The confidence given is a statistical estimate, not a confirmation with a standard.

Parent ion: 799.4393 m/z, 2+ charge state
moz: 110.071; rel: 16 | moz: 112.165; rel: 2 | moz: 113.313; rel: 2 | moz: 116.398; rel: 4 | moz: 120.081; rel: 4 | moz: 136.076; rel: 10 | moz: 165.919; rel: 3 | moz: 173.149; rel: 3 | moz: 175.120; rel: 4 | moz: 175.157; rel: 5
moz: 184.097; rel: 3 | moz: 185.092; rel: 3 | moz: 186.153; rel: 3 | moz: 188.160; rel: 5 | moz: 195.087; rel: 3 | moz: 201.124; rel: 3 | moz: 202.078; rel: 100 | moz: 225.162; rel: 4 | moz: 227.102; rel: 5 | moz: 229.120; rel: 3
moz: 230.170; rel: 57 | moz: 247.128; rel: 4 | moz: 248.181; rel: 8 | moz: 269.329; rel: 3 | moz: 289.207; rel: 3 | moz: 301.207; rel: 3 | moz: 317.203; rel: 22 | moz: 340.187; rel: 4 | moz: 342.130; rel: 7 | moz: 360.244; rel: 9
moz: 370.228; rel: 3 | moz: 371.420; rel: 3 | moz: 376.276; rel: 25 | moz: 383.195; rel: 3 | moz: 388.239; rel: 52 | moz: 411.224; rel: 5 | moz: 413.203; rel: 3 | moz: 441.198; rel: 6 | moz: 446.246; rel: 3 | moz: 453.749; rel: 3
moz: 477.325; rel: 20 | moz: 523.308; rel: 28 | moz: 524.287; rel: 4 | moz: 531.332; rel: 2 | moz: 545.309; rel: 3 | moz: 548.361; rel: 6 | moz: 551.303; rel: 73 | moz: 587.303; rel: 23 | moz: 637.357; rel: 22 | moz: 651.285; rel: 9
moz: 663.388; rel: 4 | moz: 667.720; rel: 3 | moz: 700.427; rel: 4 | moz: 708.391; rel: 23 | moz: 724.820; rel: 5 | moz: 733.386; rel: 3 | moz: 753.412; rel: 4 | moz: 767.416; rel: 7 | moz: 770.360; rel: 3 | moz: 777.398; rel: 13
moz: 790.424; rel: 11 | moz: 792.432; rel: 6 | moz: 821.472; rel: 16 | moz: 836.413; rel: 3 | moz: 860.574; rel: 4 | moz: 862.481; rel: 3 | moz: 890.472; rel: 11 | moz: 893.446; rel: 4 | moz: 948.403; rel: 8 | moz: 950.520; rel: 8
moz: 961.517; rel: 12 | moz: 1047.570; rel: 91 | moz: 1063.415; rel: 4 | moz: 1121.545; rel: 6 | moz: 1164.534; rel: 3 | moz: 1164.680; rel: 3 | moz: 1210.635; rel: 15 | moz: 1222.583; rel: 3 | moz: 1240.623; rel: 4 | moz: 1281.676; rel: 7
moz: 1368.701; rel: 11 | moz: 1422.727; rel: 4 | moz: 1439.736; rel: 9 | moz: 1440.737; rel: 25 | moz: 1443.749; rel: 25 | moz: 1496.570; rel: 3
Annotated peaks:
  1047.570 y7
  551.303 b3
  230.170 whole tag
  388.239 b2
  523.308 a3
  376.276 y1
  708.391 y4
  317.203 b1
  637.357 y3
  477.325 y2
  821.472 y5
  1210.635 y8
  777.398 b5
  961.517 b7
  890.472 b6
  790.424 precursor-H2O++
  136.076 imm. Y
  360.244 a2
  950.520 y6
  1281.676 y9
  1121.545 b8
  227.102 int(PE)
  411.224 int(PELA)
  340.187 int(PEL)
  524.287 y7++
  1222.583 b9
  862.481 a6
  289.207 a1
  370.228 b2-H2O
Best candidate: [+229.1629]-SAYPELAC[+57.0215]TK[+229.1629]
Match probability: 0.99
Runners-up: none close
Calculated monoisotopic mass: 1596.8587 Da
Backbone bonds with an ion: 9 of 9
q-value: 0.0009
Observed mass: 1596.864 Da
Residues the ladder does not order: none

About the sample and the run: Species of origin: Chryseobacterium sp. P567. The sample: strain: WX1; material: cells; time: 24 h; medium: doxycycline degradation medium. Enzymatic digestion was performed using trypsin. Which instrument and fragmentation? Orbitrap Exploris 480 and HCD.